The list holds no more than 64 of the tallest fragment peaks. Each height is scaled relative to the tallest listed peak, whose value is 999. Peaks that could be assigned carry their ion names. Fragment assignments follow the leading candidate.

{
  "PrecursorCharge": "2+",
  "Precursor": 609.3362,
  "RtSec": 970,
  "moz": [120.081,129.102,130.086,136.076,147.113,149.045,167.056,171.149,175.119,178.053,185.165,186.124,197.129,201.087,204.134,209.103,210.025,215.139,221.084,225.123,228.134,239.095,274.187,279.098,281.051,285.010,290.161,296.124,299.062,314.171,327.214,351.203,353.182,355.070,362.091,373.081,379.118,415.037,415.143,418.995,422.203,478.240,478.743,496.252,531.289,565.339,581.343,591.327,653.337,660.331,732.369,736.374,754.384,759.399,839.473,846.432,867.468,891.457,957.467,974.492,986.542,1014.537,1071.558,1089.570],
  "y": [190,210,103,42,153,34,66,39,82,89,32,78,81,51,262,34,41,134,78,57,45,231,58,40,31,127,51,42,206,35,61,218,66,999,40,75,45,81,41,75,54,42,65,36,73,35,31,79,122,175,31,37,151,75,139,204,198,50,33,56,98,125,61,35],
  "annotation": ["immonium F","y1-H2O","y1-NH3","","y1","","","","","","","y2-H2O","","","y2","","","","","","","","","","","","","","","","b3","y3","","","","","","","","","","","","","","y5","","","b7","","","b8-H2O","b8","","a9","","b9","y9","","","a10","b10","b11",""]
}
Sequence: VARPGGDTIFGK (prob. 99%)
Molecular formula: C54H88N16O16
Bond coverage: 6 of 11
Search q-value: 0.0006
Measured neutral mass: 1216.658 Da
Residues the ladder does not order: V1-R3, P4-D7

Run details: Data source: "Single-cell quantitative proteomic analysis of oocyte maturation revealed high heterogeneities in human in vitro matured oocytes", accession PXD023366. Sample organism: Homo sapiens. Enzymatic digestion was performed using trypsin. Fragment spectra were generated by HCD and measured on Q Exactive HF.